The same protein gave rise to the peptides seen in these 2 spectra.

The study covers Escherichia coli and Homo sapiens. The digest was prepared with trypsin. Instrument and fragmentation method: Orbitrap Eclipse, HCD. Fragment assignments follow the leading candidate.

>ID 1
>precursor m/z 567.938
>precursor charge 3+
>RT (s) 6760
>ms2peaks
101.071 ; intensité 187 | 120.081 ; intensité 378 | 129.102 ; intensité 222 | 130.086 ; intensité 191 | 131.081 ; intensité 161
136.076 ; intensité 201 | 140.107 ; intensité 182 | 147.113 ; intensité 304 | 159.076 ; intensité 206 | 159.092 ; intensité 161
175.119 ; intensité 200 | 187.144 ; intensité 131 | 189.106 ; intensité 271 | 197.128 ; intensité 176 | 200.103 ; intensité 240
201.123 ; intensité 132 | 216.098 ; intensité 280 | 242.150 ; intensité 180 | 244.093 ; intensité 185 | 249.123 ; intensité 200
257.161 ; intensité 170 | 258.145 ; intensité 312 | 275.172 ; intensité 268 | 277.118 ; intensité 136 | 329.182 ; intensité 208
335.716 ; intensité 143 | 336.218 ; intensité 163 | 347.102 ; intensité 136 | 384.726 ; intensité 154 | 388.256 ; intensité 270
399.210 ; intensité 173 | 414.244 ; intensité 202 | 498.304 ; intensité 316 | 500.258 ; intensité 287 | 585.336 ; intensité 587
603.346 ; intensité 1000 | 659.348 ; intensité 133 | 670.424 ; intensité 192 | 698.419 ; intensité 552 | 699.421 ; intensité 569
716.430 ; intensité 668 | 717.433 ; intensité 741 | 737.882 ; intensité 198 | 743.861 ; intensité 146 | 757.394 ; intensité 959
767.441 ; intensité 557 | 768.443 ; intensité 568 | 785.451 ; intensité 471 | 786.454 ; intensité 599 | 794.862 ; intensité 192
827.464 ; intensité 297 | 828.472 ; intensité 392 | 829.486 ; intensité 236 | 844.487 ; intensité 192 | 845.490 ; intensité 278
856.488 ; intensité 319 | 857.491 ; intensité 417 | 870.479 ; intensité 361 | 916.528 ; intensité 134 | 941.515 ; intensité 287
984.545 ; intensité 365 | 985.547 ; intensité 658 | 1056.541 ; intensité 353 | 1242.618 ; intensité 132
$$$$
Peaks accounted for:
175.119  y1
399.210  y3
500.258  y4
757.394  y7
870.479  y8
941.515  y9
1056.541  y10
1242.618  y11
794.862  y14 2+
189.106  a2
101.071  imm Q
159.092  imm W
Peptide call: ICDQWDALGSLTHSR
How sure: 99%

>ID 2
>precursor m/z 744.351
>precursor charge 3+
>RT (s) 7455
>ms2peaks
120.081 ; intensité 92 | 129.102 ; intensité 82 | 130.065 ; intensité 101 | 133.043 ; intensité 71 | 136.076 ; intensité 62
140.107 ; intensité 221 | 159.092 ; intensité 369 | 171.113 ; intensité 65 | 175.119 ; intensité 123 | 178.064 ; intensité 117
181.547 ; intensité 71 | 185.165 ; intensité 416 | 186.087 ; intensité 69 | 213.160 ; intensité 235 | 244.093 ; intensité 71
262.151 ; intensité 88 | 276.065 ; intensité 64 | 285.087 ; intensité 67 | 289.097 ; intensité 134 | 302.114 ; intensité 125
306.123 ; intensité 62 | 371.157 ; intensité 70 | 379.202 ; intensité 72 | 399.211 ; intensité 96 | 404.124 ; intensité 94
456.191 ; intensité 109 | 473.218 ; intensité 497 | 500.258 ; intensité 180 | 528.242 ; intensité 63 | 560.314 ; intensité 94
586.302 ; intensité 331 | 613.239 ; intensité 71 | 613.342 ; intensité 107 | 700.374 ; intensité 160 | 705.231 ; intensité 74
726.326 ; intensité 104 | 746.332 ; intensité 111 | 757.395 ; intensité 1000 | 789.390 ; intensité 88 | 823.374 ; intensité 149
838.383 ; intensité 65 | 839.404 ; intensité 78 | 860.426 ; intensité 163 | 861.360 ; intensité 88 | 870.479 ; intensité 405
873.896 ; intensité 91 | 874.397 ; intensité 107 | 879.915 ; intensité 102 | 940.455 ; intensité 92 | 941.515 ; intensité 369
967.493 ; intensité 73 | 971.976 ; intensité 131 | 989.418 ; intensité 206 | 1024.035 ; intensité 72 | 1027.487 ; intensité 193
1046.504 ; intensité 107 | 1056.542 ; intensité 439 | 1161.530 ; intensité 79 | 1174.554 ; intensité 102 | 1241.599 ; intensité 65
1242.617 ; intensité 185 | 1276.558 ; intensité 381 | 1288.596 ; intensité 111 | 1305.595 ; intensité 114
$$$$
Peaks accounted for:
175.119  y1
262.151  y2
399.211  y3
500.258  y4
613.342  y5
700.374  y6
757.395  y7
379.202  y7 2+
870.479  y8
941.515  y9
1056.542  y10
1242.617  y11
823.374  y14 2+
879.915  y15 2+
971.976  y16 2+
289.097  b2
473.218  b3
586.302  b4
746.332  b5
861.360  b6
989.418  b7
1027.487  y17-NH3 2+
456.191  b3-NH3
133.043  a1
171.113  internal LG
244.093  internal DQ
276.065  internal C[+57.0215]D
302.114  internal WD
404.124  internal C[+57.0215]DQ
159.092  imm W
Peptide call: C[+57.0215]QK[+56.0262]IC[+57.0215]DQWDALGSLTHSR
How sure: 90%

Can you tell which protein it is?
Alpha-actinin-4 (ACTN4, O43707, Homo sapiens).

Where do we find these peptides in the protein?
CQKICDQWDALGSLTHSR (495-512), ICDQWDALGSLTHSR (498-512).

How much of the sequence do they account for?
covered=18; length=911 residues; coverage=2%